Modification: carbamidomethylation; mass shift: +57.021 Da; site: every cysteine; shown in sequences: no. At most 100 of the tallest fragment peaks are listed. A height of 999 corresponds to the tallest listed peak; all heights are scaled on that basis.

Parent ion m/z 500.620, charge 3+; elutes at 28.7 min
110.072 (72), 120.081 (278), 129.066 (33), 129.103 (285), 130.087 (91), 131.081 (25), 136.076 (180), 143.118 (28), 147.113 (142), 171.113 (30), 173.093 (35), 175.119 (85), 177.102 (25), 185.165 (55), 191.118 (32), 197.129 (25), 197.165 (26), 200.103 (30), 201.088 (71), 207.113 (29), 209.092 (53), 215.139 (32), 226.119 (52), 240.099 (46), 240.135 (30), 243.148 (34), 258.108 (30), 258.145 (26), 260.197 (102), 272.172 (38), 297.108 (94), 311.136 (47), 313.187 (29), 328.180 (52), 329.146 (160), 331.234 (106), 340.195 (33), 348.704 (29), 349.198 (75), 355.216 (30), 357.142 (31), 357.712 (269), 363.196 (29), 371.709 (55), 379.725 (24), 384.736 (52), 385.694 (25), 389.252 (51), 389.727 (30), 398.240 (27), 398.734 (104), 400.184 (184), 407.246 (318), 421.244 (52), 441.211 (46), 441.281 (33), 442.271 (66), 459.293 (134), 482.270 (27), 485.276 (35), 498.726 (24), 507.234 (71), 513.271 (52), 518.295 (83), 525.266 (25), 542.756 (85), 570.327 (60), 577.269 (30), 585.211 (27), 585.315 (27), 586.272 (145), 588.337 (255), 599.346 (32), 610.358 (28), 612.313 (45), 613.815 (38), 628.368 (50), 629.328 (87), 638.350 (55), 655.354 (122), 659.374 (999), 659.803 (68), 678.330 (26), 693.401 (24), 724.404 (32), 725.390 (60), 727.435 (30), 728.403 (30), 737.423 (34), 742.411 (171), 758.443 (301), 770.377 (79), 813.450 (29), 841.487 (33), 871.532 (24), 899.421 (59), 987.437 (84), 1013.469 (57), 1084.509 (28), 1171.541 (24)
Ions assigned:
147.113  y1 +K
260.197  y2 +I
331.234  y3 +A
459.293  y4 +Q
588.337  y5 +E
659.374  y6 +A
758.443  y7 +V
379.725  y7++
871.532  y8 +L
693.401  y12++
243.148  b2 +NK
629.328  b5 +KEE
742.411  b6 +L
371.709  b6++
841.487  b7 +V
421.244  b7++
585.315  b10++ +AEQ
129.103  y1-H2O
130.087  y1-NH3
441.281  y4-H2O
442.271  y4-NH3
570.327  y5-H2O
226.119  b2-NH3
482.270  b4-H2O
724.404  b6-H2O
725.390  b6-NH3
363.196  b6-NH3++
612.313  b11-NH3++
311.136  int(AEQ-H2O)
313.187  int(QAI)
329.146  int(AEQ)
400.184  int(AEQA)
Best match: NKKEELVAEQAIK, probability 0.50 / NKKEELVAEQALK, probability 0.50
Mass alone cannot separate the I and L versions.
Precursor neutral mass: 1498.838 Da

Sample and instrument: Source species: Homo sapiens. Precursors were fragmented using HCD.